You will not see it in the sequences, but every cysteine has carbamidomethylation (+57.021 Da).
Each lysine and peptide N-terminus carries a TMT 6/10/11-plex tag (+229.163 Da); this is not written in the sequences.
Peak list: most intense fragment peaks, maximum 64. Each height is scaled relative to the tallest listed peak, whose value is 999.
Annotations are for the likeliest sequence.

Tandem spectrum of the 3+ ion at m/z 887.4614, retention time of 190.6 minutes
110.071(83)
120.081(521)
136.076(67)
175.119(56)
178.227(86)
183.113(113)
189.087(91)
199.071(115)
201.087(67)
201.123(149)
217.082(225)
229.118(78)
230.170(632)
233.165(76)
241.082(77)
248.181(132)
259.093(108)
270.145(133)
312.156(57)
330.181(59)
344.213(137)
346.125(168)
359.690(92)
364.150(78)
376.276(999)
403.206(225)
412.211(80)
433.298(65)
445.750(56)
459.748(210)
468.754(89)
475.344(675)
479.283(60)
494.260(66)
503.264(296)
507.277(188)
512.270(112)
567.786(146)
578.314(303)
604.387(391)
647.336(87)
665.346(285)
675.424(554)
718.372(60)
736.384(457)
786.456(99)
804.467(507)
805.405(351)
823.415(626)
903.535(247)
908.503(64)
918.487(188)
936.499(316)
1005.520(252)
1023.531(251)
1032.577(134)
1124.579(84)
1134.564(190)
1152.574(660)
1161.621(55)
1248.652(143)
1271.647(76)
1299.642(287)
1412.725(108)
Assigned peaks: 376.276 (y1 +K) | 475.344 (y2 +V) | 604.387 (y3 +E) | 675.424 (y4 +A) | 804.467 (y5 +E) | 903.535 (y6 +V) | 1032.577 (y7 +E) | 1161.621 (y8 +E) | 1248.652 (y9 +S) | 344.213 (b1 +N) | 507.277 (b2 +Y) | 578.314 (b3 +A) | 665.346 (b4 +S) | 736.384 (b5 +A) | 823.415 (b6 +S) | 936.499 (b7 +L) | 1023.531 (b8 +S) | 1152.574 (b9 +E) | 1299.642 (b10 +F) | 1412.725 (b11 +L) | 786.456 (y5-H2O) | 647.336 (b4-H2O) | 718.372 (b5-H2O) | 805.405 (b6-H2O) | 918.487 (b7-H2O) | 1005.520 (b8-H2O) | 1134.564 (b9-H2O) | 479.283 (a2) | 908.503 (a7) | 1124.579 (a9) | 1271.647 (a10) | 183.113 (int SL-H2O) | 189.087 (int SE-CO) | 199.071 (int SE-H2O) | 201.087 (int EA) | 201.123 (int SL) | 217.082 (int SE) | 229.118 (int EV) | 241.082 (int EE-H2O) | 259.093 (int EE) | 346.125 (int SEE) | 364.150 (int SEF) | 120.081 (imm. F) | 136.076 (imm. Y) | 230.170 (intact tag)
ID: NYASASLSEFLSEEVEAEVK (confidence 99%)
Molecular formula: C112[13C]8H188N24[15N]2O41 | Calculated monoisotopic mass: 2659.3634 Da | Share of listed intensity explained: 84% | Observed mass: 2659.362 Da | Order not fixed by the main ion series: none

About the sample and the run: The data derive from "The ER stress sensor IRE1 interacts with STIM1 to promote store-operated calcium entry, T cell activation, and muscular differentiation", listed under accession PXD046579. Species: Mus musculus. Sample details: strain: mouse embryonic fibroblasts; material: cells; medium: 25 mM glucose medium; extract: Fe-NTA phosphopeptide enrichment; mixed genotypes: IRE1 knockout and IRE1 knockout with IRE1-HA re-expression. Proteolysis: trypsin. Instrument: Orbitrap Fusion Lumos (fragmentation by HCD).